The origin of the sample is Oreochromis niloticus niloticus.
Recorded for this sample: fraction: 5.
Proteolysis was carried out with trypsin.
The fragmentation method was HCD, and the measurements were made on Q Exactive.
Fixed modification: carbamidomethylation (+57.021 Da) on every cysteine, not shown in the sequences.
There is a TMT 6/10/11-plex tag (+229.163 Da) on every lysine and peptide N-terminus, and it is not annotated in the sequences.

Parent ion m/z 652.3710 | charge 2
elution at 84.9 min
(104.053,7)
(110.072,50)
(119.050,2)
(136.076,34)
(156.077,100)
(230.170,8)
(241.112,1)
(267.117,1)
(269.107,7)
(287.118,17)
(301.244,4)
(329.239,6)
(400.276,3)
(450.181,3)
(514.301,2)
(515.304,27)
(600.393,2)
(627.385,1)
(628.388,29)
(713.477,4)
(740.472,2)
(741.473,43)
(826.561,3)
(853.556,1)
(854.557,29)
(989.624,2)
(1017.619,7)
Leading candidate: VADLLLYMH
Certainty: confident, 99%
Calculated mass: 1302.7209 Da | Precursor error: +5.0 ppm | Backbone bonds with an ion: 8 of 8 | Observed mass: 1302.727 Da | Order taken from the database: none
Labelled peaks:
- y1, 156.077
- y2, 287.118
- y3, 450.181
- b1, 329.239
- b2, 400.276
- b3, 515.304
- b4, 628.388
- b5, 741.473
- b6, 854.557
- b7, 1017.619
- y2-H2O, 269.107
- a1, 301.244
- a4, 600.393
- a5, 713.477
- a6, 826.561
- a7, 989.624
- imm. M, 104.053
- imm. H, 110.072
- imm. Y, 136.076
- whole tag, 230.170